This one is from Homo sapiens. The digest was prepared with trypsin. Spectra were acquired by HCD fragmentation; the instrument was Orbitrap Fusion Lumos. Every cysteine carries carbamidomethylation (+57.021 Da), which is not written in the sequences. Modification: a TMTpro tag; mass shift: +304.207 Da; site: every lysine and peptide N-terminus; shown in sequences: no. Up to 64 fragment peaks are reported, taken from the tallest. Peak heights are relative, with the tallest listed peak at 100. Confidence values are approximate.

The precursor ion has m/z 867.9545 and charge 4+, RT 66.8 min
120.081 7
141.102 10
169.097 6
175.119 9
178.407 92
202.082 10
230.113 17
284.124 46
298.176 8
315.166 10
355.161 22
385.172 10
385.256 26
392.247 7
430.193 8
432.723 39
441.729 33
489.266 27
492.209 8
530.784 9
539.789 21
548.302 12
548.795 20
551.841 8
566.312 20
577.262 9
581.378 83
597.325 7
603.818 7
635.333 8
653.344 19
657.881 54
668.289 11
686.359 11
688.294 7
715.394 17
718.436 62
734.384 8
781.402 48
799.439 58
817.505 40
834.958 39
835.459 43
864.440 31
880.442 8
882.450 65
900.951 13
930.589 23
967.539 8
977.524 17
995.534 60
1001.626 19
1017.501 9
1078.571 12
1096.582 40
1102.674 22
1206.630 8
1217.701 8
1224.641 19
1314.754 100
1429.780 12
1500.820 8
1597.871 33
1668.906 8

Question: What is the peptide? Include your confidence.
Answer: SSSSQTLTQFDSNIAPADPDTAIVHPVPIR, 99%

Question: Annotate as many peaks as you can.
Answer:
120.081: F immonium
141.102: int AP-CO
169.097: int AP
175.119: y1
202.082: int SN
230.113: int QT
284.124: int PAD
315.166: int SNI
355.161: int APAD
385.172: int PDTA
385.256: y3
392.247: b1
430.193: int DSNI
492.209: int TQFD
548.302: b3-H2O
551.841: y10^2
566.312: b3
581.378: y5
597.325: int PDTAIV
635.333: b4-H2O
653.344: b4
657.881: y12^2
715.394: y13^2
718.436: y6
781.402: b5
799.439: y15^2
817.505: y7
834.958: y16^2
835.459: y16^2 isotope
864.440: b6-H2O
882.450: b6
930.589: y8
967.539: a7
977.524: b7-H2O
995.534: b7
1001.626: y9
1078.571: b8-H2O
1096.582: b8
1102.674: y10
1206.630: b9-H2O
1217.701: y11
1224.641: b9
1314.754: y12
1429.780: y13
1500.820: y14
1597.871: y15
1668.906: y16

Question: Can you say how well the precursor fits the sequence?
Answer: Referenced to the computed m/z of 867.9537, the error is +0.9 ppm.

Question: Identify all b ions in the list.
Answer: b1, b3, b4, b5, b6, b7, b8 and b9.